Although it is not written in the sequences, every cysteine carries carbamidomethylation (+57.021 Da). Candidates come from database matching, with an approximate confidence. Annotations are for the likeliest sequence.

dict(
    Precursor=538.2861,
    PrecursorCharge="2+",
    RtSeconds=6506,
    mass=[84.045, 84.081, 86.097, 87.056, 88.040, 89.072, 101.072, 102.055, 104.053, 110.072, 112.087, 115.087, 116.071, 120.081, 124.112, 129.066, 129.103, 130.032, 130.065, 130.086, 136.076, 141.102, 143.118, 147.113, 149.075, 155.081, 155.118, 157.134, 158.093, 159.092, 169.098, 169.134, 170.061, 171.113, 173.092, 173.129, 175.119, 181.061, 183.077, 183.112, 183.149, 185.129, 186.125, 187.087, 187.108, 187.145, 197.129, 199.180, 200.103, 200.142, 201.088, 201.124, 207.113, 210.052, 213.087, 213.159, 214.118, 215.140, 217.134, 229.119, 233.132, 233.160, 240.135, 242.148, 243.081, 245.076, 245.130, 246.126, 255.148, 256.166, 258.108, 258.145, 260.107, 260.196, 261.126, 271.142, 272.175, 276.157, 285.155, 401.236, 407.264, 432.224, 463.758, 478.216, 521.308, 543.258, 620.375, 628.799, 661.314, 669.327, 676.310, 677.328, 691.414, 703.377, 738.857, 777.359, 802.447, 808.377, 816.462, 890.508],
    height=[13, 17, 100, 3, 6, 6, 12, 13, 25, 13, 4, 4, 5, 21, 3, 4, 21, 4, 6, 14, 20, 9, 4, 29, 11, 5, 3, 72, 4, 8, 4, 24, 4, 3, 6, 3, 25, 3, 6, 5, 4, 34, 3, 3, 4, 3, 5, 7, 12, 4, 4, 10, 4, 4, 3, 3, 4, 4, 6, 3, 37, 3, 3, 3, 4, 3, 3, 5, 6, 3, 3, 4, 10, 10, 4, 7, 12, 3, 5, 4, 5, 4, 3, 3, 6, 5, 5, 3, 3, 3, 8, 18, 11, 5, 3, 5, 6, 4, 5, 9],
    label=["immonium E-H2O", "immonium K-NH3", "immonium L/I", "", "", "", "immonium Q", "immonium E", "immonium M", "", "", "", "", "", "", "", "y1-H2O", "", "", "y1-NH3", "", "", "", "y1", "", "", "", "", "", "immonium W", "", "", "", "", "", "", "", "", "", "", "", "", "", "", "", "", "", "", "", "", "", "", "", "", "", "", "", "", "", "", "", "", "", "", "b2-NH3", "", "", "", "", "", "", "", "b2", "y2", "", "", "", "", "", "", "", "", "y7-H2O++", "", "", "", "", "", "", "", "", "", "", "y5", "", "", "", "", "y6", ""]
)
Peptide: MQLWEQLK [probable]
Formula: C49H78N12O13S; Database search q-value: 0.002; Protein match: Peroxisomal biogenesis factor 3 (prx-3, Q18028); Position in protein: 105-112; Protein's organism: Caenorhabditis elegans; Precursor neutral mass: 1074.558 Da; Residues the ladder does not order: M1-Q2, W4-Q6
Probably co-isolated: AIAQAVNFLK/2 at m/z 537.82, with b2 (185.129), b3 (256.166), y3 (407.264), y4 (521.308), y5 (620.375), y6 (691.414), y8 (890.508)

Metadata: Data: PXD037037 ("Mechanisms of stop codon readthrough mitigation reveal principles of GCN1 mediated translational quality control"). Organisms in this study: Caenorhabditis elegans and Homo sapiens. Digestion of the proteins employed trypsin. Mass spectrometer Q Exactive HF, fragmentation HCD.